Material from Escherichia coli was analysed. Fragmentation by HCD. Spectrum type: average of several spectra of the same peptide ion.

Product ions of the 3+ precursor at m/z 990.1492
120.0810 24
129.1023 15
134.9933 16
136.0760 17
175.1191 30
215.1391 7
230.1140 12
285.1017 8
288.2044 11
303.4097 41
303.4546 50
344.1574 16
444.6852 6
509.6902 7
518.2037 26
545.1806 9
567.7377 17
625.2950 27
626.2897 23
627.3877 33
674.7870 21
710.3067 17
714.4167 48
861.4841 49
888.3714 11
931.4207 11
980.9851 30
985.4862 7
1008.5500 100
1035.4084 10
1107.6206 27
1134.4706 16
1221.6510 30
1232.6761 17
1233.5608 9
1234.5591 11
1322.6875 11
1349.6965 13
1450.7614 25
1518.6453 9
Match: M[Oxidation]HGLGNDFM[Oxidation]VVDAVTQNVFFSPELIR
Confidence: very high, 99%
Modifications: oxidation on M1 and oxidation on M9
Chemical formula: C132H202N34O40S2
Theoretical neutral mass: 2967.4259 Da
Share of listed intensity explained: 69%
Cleavages seen: 17 of 25
Protein match: Diaminopimelate epimerase (dapF, P0A6K1)
Species: Escherichia coli
Residues the ladder does not order: M1-H2, G3-F8, P22-L24
Fragment ions: 120.0810: immonium F | 175.1191: y1 | 230.1140: TQ internal | 285.1017: b2 | 288.2044: y2 | 344.1574: TQN internal | 444.6852: b8^2+ | 509.6902: b9-17^2+ | 518.2037: b9^2+ | 567.7377: b10^2+ | 627.3877: y5 | 674.7870: b12^2+ | 710.3067: b13^2+ | 714.4167: y6 | 861.4841: y7 | 888.3714: b8 | 931.4207: b17^2+ | 1008.5500: y8 | 1035.4084: b9 | 1107.6206: y9 | 1134.4706: b10 | 1221.6510: y10 | 1233.5608: b11 | 1234.5591: b11 iso1 | 1349.6965: y11 | 1450.7614: y12 | 1518.6453: b14